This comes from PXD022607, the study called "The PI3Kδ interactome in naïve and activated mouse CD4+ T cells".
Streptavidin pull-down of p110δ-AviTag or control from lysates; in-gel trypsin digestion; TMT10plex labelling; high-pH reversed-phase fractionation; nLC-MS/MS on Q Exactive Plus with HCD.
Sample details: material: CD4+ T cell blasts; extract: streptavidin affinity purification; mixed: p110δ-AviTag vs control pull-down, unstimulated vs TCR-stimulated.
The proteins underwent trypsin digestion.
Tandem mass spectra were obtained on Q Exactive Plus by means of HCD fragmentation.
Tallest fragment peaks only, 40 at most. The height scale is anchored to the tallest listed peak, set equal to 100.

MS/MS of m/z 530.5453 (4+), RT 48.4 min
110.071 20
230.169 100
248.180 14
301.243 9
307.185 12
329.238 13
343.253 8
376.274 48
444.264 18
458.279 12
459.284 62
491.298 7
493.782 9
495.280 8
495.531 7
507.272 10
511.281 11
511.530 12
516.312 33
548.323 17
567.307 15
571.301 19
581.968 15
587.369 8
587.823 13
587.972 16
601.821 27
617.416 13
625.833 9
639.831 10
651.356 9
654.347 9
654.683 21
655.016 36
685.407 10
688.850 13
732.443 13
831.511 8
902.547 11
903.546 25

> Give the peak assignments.
376.274	y1 +K(+229.16)
491.298	y2 +D
548.323	y3 +G
567.307	y8++
688.850	y10++ +NE
493.782	b6++
601.821	b8++ +SE
651.356	b9++ +V
581.968	b13+++
516.312	b2-NH3
307.185	b3-NH3++
230.169	cleaved tag

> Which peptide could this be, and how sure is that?
(+229.16)-FRPLNESEVNRGDK(+229.16)
Est. probability: 99%

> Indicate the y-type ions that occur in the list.
y1, y2, y3, y8 and y10.

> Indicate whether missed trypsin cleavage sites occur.
1, C-terminal to R11.

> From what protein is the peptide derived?
Kinesin-1 heavy chain (Kif5b, Q61768), residues 15 to 28.

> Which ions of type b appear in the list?
b6, b8, b9 and b13.